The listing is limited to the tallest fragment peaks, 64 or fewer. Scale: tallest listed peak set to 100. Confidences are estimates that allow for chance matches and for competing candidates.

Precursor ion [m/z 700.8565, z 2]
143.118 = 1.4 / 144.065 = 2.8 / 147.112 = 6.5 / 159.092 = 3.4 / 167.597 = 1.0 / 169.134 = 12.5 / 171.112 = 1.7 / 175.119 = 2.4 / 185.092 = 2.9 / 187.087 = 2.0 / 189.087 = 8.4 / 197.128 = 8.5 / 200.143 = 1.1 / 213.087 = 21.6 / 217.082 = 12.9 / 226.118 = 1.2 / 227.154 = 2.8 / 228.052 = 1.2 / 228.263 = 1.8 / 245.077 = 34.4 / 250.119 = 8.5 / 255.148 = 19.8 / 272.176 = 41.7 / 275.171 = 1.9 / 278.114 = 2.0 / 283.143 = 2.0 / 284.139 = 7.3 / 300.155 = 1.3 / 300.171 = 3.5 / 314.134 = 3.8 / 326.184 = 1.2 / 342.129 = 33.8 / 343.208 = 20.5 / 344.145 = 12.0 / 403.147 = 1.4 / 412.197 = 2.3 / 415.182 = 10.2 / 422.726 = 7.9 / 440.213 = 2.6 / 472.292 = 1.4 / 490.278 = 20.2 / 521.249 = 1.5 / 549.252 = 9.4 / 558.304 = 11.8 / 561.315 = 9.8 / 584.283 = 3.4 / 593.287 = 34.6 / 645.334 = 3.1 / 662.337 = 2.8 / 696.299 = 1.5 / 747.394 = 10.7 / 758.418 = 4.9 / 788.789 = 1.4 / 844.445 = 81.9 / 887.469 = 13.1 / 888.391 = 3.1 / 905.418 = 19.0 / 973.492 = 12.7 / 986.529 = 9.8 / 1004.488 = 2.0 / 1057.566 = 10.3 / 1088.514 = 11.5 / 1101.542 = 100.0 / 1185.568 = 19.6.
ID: DEVAVELSPWQK
Reliability: confident, 99%
Mods: none
Chemical formula: C63H97N15O21
Share of listed intensity explained: 19%
Bonds covered: 9 of 11
Species: Mus musculus
Residues the ladder does not order: D1-E2, P9-W10
Marked peaks: b2 245.077, y7 887.469, a2 217.082, b3 344.145, y4 558.304, y9 1057.566, b4 415.182, y8 986.529, y1 147.112, y6 758.418, imm(W) 159.092, y5 645.334, y2 275.171

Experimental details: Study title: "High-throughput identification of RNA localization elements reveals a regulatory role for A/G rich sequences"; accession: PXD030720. Organism: Mus musculus. The sample: material: RNA pull-down eluate from differentiated neuronal cell lysate; extract: desthiobiotinylated RNA affinity purification. Protein cleavage by trypsin. Measurements were performed with Q Exactive HF as the instrument. Processing: isotope clusters collapsed and converted to charge 1; other peaks left as measured.